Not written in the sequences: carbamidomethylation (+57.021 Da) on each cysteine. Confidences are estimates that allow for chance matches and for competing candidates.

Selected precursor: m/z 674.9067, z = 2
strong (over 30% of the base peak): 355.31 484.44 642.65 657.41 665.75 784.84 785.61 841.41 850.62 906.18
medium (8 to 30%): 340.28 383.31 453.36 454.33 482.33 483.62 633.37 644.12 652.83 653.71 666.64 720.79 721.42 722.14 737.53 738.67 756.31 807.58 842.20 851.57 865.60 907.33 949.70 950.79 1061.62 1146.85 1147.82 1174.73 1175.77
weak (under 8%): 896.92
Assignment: none found

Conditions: Source organism: Homo sapiens. Recorded for this sample: strain: MCF-7; material: cells; extract: immunoprecipitate, in-gel trypsin digest. Digestion of the proteins employed trypsin. Fragment masses are of low resolution, good to about 0.5 m/z.